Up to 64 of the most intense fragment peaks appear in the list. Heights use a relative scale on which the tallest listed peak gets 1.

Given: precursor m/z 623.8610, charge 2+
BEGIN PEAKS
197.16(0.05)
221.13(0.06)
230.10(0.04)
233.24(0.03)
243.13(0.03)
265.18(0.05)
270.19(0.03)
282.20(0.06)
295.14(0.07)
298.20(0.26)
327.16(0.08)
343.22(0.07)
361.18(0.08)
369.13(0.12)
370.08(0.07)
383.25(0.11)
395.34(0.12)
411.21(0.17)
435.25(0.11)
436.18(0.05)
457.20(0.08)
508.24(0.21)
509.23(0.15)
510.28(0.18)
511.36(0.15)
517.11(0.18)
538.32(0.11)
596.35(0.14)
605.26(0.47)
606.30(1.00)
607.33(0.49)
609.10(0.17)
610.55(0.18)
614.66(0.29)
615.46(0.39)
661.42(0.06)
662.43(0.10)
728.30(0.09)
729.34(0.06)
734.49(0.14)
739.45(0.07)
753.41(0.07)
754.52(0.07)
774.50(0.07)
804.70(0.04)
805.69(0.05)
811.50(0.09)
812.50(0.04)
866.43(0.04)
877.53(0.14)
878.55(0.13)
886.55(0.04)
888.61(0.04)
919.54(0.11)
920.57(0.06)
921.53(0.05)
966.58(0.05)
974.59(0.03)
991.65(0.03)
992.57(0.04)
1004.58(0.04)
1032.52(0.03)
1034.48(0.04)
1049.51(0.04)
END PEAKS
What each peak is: none made
Candidate peptides: no reliable match
Observed mass: 1245.707 Da

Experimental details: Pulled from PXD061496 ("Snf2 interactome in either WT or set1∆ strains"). Organism of origin: Saccharomyces cerevisiae. Conditions of this sample: material: Snf2-GFP affinity purification; extract: GFP nanobody pull-down, in-gel trypsin digest. Proteins were proteolysed with trypsin. Instrument used: Orbitrap Fusion. The fragment scans are low resolution (about ±0.5 m/z).